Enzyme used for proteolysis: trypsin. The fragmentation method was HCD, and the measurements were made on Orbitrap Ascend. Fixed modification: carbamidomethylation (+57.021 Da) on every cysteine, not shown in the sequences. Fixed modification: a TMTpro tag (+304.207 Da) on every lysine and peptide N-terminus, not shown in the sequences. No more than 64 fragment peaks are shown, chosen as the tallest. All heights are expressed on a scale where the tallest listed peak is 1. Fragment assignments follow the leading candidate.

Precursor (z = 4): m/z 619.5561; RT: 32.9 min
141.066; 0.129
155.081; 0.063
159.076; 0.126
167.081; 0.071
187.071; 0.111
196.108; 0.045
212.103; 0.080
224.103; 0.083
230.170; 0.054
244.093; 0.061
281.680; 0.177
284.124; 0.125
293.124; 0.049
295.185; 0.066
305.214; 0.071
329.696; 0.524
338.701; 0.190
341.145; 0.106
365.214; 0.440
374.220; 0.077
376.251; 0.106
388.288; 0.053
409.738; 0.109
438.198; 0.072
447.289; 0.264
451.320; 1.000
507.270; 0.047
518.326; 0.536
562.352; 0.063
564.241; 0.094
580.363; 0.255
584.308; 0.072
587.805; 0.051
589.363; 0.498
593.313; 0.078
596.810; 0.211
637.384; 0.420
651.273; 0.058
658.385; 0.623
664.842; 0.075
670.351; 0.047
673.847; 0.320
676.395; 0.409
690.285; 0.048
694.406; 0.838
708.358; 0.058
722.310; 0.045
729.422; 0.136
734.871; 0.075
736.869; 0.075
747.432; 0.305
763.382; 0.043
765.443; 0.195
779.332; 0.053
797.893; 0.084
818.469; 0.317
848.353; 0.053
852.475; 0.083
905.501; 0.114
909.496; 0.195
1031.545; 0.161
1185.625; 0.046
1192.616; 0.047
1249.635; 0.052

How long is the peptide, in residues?
Length: 22 residues.

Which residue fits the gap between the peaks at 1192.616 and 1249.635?
The gap is 57.019, which matches glycine (G), residue mass 57.021.

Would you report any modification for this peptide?
Yes. The peptide carries the following: phosphorylation on S10.

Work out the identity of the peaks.
| m/z | ion |
|---|---|
| 141.066 | internal AS-H2O |
| 155.081 | internal PG |
| 159.076 | internal AS |
| 187.071 | internal GE |
| 212.103 | internal GPG |
| 244.093 | internal GEG |
| 281.680 | y2-H2O²⁺ |
| 284.124 | internal PGE |
| 305.214 | tag ion |
| 338.701 | y4-H2O²⁺ |
| 341.145 | internal GPGE |
| 374.220 | y5-H2O²⁺ |
| 376.251 | b1 |
| 438.198 | internal PGPGE |
| 447.289 | b2 |
| 451.320 | y1 |
| 518.326 | b3 |
| 562.352 | y2-H2O |
| 580.363 | y2 |
| 587.805 | y10-H2O²⁺ |
| 589.363 | b4 |
| 596.810 | y10²⁺ |
| 637.384 | y3 |
| 658.385 | b5-H2O |
| 664.842 | y12-H2O²⁺ |
| 673.847 | y12²⁺ |
| 676.395 | b5 |
| 694.406 | y4 |
| 708.358 | y13-H3PO4²⁺ |
| 729.422 | b6-H2O |
| 736.869 | y14-H3PO4²⁺ |
| 747.432 | b6 |
| 765.443 | y5 |
| 818.469 | b7 |
| 852.475 | y6 |
| 905.501 | b8 |
| 909.496 | y7 |
| 1031.545 | b10-H3PO4 |
| 1185.625 | b12-H3PO4 |
| 1192.616 | y10 |
| 1249.635 | y11 |

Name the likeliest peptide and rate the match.
AAAASAASGS(+79.97)PGPGEGSAGGEK, probability 99%

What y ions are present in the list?
y1, y2, y3, y4, y5, y6, y7, y10, y11 and y12.

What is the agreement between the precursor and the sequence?
We calculate m/z 619.5557, so the error is +0.7 ppm.